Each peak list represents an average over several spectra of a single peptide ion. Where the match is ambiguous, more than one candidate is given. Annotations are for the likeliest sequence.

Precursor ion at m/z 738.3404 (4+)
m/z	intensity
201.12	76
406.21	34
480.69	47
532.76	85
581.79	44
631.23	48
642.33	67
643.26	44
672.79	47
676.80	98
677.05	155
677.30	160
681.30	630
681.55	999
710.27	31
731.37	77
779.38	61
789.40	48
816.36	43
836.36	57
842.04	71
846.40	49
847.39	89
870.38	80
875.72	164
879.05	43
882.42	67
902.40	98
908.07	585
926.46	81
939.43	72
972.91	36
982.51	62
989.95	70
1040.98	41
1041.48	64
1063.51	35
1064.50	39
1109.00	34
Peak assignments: 406.21 y3 +QMK | 642.33 y5 +VH | 779.38 y6 +H | 926.46 y7 +F | 1063.51 y8 +H | 581.79 y9^2+ +V | 731.37 y11^2+ +WL | 846.40 y13^2+ +DD | 939.43 y15^2+ +DA | 989.95 y16^2+ +T | 1109.00 y18^2+ +HT | 842.04 y20^3+ +FC[Carbamidomethyl] | 875.72 y21^3+ +T | 908.07 y22^3+ +P | 681.30 y22^4+ | 201.12 a2 | 643.26 internal PTFC[Carbamidomethyl]H | 681.55 y22^4+ iso1 | 1064.50 y8 iso1
Leading candidate: DLPTFC[Carbamidomethyl]HTTDADDWLVHFHVHQMK
Match confidence: firm
Formula: C132H188N36O38S2 | Theoretical neutral mass: 2949.3327 Da | Cleavages seen: 14 of 23

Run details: Species of origin: Zea mays. The peptide ions were fragmented by CID.